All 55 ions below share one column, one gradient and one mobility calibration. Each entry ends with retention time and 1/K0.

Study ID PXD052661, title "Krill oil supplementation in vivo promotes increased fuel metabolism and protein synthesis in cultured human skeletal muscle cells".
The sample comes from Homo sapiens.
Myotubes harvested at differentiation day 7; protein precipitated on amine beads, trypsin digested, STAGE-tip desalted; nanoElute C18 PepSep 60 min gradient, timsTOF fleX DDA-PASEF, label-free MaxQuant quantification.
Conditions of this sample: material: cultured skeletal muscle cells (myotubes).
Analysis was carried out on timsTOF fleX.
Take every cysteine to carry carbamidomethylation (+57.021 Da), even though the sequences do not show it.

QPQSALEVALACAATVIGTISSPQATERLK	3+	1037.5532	51.8	1.131
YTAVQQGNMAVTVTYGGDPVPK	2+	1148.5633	29.8	1.127
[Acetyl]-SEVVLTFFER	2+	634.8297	33.6	0.879
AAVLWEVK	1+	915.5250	26.3	1.268
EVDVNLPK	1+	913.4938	19.5	1.269
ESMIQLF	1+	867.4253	48.1	1.226
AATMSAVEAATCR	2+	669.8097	17.3	0.865
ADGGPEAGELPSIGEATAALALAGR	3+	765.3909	50.8	0.928
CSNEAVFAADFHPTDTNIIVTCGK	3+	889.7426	35.6	0.900
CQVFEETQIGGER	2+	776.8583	21.3	0.908
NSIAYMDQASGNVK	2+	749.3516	18.3	0.896
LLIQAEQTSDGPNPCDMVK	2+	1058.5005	30.8	1.095
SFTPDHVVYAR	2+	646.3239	17.5	0.876
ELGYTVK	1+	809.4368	13.3	1.188
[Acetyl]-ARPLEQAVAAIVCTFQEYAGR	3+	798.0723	65.5	0.934
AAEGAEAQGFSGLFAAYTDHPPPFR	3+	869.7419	44.8	0.979
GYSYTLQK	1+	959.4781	13.8	1.271
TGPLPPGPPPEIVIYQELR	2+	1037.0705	47.0	1.079
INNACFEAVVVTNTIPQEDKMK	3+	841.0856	32.7	0.991
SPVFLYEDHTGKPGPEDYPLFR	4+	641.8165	34.4	0.865
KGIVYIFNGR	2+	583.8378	23.0	0.867
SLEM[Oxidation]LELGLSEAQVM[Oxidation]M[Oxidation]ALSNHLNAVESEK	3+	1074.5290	51.7	1.110
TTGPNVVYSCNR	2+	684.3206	13.7	0.868
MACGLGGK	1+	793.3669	8.6	1.179
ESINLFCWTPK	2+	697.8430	43.1	0.886
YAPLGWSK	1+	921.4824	21.3	1.275
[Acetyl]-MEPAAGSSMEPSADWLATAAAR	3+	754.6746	49.2	0.932
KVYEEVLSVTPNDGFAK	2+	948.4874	28.0	1.041
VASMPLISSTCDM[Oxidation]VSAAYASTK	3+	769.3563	35.8	0.908
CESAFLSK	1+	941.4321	13.6	1.267
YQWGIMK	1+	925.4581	24.7	1.268
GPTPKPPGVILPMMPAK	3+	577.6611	32.7	0.897
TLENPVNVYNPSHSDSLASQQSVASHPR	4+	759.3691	23.3	0.921
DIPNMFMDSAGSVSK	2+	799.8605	36.7	0.930
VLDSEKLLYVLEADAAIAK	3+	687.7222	52.1	0.880
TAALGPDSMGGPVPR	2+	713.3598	23.1	0.891
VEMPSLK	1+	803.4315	20.2	1.179
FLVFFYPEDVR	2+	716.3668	49.9	0.904
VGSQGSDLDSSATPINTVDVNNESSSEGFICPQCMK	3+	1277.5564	37.1	1.050
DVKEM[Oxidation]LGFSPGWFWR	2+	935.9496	52.9	1.040
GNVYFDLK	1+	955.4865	24.8	1.270
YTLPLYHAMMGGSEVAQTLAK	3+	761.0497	41.5	0.925
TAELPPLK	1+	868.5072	19.3	1.236
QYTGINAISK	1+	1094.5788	16.1	1.272
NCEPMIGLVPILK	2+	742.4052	46.4	0.921
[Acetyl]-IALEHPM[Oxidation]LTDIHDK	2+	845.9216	24.8	0.966
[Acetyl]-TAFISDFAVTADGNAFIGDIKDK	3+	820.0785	56.9	0.894
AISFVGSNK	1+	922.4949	16.2	1.265
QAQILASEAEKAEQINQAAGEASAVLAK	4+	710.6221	37.7	0.893
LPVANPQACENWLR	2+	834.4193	30.9	0.964
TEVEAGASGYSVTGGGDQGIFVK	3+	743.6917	29.8	0.902
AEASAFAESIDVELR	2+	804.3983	36.2	0.953
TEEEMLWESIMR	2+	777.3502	46.0	0.903
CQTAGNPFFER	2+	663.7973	22.0	0.900
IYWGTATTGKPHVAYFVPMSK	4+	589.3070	30.9	0.858